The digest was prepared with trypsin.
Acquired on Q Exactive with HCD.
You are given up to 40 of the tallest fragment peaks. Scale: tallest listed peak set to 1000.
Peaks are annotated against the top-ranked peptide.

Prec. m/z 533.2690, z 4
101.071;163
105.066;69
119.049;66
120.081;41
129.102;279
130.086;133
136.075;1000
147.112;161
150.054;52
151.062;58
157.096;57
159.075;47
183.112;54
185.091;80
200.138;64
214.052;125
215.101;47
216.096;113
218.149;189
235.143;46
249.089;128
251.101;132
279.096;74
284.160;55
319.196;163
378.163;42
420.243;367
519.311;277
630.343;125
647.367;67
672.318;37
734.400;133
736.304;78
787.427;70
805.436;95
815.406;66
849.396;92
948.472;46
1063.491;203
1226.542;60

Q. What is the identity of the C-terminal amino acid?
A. K = lysine.

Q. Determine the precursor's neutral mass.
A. The value is 2129.047 Da, the product of (m/z − 1.00728) and 4.

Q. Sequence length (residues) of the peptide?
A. Its length is 19 residues.

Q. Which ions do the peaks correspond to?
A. {"147.112": "y1", "218.149": "y2", "319.196": "y3", "420.243": "y4", "519.311": "y5", "647.367": "y6", "734.400": "y7", "805.436": "y8", "249.089": "b2", "849.396": "b7", "948.472": "b8", "1063.491": "b9", "129.102": "y1-H2O", "130.086": "y1-NH3", "200.138": "y2-H2O", "630.343": "y6-NH3", "787.427": "y8-H2O", "185.091": "b2-CH4SO", "672.318": "b6-CH4SO", "159.075": "int. AS", "215.101": "int. VD", "216.096": "int. SQ", "251.101": "int. DY-CO", "279.096": "int. DY", "378.163": "int. VDY", "101.071": "immonium Q", "136.075": "immonium Y"}

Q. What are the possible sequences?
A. TM(+15.99)TEKEIVDYVASQVTTAK (prob. 99%)